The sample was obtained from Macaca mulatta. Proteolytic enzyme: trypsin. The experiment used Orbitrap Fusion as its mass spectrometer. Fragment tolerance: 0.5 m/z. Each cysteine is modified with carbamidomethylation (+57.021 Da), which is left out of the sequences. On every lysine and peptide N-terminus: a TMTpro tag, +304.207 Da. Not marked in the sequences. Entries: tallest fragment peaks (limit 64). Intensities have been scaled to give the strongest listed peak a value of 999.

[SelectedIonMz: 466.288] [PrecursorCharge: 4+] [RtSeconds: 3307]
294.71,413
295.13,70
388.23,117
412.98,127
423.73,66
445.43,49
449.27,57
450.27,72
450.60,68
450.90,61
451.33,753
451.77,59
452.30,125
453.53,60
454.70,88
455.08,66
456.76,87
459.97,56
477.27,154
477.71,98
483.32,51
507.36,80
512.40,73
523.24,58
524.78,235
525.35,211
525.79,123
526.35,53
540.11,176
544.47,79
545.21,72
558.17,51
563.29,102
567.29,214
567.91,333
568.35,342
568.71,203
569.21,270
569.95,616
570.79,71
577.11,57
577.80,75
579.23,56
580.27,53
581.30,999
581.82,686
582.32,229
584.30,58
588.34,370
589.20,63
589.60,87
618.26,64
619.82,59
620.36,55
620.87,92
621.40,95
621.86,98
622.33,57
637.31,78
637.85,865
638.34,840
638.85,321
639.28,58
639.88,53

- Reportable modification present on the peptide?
  No, there is none to report.

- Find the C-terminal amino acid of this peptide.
  The residue is lysine (K).

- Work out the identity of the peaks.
  y1 at 451.33; y2 at 588.34; y2(2+) at 294.71; b7(2+) at 524.78; b8(2+) at 581.30; b9(2+) at 637.85; y2 M+1 at 589.20

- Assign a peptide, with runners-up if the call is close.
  {"RGLCGTVLIHK": "probable"}

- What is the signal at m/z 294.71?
  The ion y2(2+) gives the peak at m/z 294.71; it corresponds to the last 2 residues (HK), charge 2+.

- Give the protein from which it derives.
  Triokinase/FMN cyclase (TKFC, A0A1D5QHT8), residues 152 to 162 (not unique: other genes encoding it, 2).